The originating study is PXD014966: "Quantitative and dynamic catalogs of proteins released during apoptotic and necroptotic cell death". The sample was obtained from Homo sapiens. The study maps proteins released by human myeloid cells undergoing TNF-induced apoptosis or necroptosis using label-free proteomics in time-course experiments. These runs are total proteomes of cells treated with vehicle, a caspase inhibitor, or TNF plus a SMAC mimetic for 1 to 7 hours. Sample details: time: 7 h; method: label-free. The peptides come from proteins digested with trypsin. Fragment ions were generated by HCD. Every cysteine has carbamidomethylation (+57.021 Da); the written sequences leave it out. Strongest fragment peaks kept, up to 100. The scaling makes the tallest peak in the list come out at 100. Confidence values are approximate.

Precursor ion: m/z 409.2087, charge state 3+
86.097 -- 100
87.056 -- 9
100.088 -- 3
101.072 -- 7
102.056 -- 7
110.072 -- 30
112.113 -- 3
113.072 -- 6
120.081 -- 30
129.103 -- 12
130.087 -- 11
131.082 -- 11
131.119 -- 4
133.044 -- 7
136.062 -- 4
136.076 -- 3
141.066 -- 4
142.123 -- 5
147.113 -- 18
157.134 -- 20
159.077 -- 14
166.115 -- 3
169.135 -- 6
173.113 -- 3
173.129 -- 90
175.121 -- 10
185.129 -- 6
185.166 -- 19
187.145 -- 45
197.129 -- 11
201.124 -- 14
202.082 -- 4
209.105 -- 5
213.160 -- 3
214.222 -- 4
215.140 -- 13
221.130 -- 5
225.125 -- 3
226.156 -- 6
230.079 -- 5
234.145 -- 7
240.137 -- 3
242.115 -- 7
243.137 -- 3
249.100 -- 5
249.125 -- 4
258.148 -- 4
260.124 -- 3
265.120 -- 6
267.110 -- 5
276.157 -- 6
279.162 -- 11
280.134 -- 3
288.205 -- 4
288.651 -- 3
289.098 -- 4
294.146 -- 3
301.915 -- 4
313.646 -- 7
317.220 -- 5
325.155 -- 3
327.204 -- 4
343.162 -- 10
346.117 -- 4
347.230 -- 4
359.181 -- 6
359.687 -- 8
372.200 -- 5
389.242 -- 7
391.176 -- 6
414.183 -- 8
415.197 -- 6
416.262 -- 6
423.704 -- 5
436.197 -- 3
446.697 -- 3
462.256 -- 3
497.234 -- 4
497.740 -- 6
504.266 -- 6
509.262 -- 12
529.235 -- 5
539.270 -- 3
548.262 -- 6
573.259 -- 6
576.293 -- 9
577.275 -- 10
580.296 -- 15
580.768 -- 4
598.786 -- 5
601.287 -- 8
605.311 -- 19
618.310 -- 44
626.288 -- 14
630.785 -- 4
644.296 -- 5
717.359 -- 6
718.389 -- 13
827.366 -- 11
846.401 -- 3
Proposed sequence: ALTISNPHGCR (strong, 85%) / something else (very weak, 15%)
Molecular formula: C50H84N18O16S
Precursor mass error: +0.8 ppm
Intensity explained: 24%
Cleavages seen: 5 of 10
Protein match: Interferon regulatory factor 5 (IRF5, Q13568)
Residues: 263-273
Species: Homo sapiens
Interpreted peaks: 86.097 -> imm L/I; 87.056 -> imm N; 110.072 -> imm H; 133.044 -> imm C(cam); 157.134 -> a2; 175.121 -> y1; 185.129 -> b2; 265.120 -> y4^2+; 313.646 -> y5^2+; 414.183 -> y7^2+; 529.235 -> y4; 626.288 -> y5; 827.366 -> y7
Probable co-eluting peptide: TGTITTFEHAHNM(+15.99)R [z=4] - 159.077 -> b2; 260.124 -> b3; 436.197 -> y3; 573.259 -> y4; 644.296 -> y5